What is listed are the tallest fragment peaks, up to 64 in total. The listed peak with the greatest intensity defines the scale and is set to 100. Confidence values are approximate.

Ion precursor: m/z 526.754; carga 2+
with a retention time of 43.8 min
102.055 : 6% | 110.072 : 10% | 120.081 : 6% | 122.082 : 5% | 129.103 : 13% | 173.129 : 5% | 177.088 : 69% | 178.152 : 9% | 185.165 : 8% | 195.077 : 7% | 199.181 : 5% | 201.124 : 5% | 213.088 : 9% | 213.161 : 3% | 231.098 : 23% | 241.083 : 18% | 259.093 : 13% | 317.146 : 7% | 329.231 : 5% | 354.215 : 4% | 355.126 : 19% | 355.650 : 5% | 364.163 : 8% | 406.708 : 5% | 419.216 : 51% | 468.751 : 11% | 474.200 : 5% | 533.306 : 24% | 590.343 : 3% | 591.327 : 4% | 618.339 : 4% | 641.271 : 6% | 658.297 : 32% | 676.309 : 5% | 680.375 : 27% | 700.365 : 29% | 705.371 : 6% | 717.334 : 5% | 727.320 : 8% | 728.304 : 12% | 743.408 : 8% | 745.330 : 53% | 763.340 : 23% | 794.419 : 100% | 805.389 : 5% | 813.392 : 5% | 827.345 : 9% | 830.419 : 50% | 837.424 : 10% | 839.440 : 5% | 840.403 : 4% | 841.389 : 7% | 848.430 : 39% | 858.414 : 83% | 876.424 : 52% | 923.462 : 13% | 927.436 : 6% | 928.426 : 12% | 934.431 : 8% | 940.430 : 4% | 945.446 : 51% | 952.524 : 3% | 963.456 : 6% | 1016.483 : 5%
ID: EENFRSISA
Confidence: secure
PTMs: none
Bonds covered: 8 of 8
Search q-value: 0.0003
Source protein: Tetratricopeptide repeat protein 39A (TTC39A, Q5SRH9)
Residues: 525-533
Matched peaks:
102.055 : 6% (a1) | 110.072 : 10% (unknown) | 120.081 : 6% (immonium F) | 122.082 : 5% (unknown) | 129.103 : 13% (unknown) | 173.129 : 5% (internal-SI-CO) | 177.088 : 69% (y2) | 178.152 : 9% (unknown) | 185.165 : 8% (unknown) | 195.077 : 7% (unknown) | 199.181 : 5% (unknown) | 201.124 : 5% (internal-SI) | 213.088 : 9% (unknown) | 213.161 : 3% (unknown) | 231.098 : 23% (a2) | 241.083 : 18% (b2-H2O) | 259.093 : 13% (b2) | 317.146 : 7% (unknown) | 329.231 : 5% (unknown) | 354.215 : 4% (unknown) | 355.126 : 19% (b3-H2O) | 355.650 : 5% (unknown) | 364.163 : 8% (unknown) | 406.708 : 5% (unknown) | 419.216 : 51% (unknown) | 468.751 : 11% (unknown) | 474.200 : 5% (unknown) | 533.306 : 24% (y5) | 590.343 : 3% (unknown) | 591.327 : 4% (unknown) | 618.339 : 4% (unknown) | 641.271 : 6% (unknown) | 658.297 : 32% (b5-H2O) | 676.309 : 5% (b5) | 680.375 : 27% (y6) | 700.365 : 29% (unknown) | 705.371 : 6% (unknown) | 717.334 : 5% (unknown) | 727.320 : 8% (unknown) | 728.304 : 12% (unknown) | 743.408 : 8% (unknown) | 745.330 : 53% (b6-H2O) | 763.340 : 23% (b6) | 794.419 : 100% (y7) | 805.389 : 5% (unknown) | 813.392 : 5% (unknown) | 827.345 : 9% (unknown) | 830.419 : 50% (unknown) | 837.424 : 10% (unknown) | 839.440 : 5% (unknown) | 840.403 : 4% (unknown) | 841.389 : 7% (unknown) | 848.430 : 39% (a7) | 858.414 : 83% (b7-H2O) | 876.424 : 52% (b7) | 923.462 : 13% (y8) | 927.436 : 6% (unknown) | 928.426 : 12% (unknown) | 934.431 : 8% (unknown) | 940.430 : 4% (unknown) | 945.446 : 51% (b8-H2O) | 952.524 : 3% (unknown) | 963.456 : 6% (b8) | 1016.483 : 5% (unknown)

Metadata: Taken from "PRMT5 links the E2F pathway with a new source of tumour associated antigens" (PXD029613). Derived from Homo sapiens. Sample conditions: strain: HCT116; material: colon cancer cells. The workflow contained no protease digestion step. Tandem mass spectra were obtained on Orbitrap Fusion Lumos.